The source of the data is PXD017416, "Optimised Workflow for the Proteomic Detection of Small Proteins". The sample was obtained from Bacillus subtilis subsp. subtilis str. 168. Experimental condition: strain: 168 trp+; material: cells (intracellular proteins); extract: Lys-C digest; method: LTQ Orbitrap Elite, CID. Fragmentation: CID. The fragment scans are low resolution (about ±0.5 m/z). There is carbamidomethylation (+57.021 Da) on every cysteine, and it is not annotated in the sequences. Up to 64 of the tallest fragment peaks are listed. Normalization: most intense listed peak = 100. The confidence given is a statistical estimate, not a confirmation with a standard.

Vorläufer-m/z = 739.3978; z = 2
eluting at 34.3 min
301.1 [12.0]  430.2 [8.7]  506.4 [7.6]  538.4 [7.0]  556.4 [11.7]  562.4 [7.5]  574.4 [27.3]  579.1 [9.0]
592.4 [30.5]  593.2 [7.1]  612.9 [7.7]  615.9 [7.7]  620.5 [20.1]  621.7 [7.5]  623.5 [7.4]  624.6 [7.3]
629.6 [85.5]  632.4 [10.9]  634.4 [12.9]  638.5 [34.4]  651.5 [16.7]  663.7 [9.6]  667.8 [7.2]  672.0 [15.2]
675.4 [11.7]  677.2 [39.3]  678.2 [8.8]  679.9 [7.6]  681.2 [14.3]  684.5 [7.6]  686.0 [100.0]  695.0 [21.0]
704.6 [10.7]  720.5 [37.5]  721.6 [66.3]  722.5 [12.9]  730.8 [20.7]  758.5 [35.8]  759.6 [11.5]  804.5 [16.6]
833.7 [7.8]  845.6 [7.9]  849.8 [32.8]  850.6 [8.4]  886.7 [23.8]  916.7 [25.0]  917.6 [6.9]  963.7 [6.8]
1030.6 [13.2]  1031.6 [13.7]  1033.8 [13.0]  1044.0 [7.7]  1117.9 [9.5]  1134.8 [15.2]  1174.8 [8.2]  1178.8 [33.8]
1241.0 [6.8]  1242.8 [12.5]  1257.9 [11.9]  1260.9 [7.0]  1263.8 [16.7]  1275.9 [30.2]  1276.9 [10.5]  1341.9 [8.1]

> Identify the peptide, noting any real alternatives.
1. TLETFKPVNSGTLA (secure)

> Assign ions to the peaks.
y6 562.4, y8 758.5, y9 886.7, y10 1033.8, y11 1134.8, y12 1263.8, y12²⁺ 632.4, b5 592.4, b6 720.5, b8 916.7, b9 1030.6, b11 1174.8, b12 1275.9, b12²⁺ 638.5, b13²⁺ 695.0, y12-H2O²⁺ 623.5, b5-H2O 574.4, precursor-H2O²⁺ 730.8, b5 13C 593.2, y8 13C 759.6, b8 13C 917.6, b12 13C 1276.9

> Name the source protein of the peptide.
NADH dehydrogenase-like protein YjlD (yjlD, P80861), residues 333 to 346.

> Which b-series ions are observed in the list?
b5, b6, b8, b9, b11, b12 and b13.

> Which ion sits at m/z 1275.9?
m/z 1275.9 is labelled b12, which refers to the first 12 residues (TLETFKPVNSGT), charge 1+.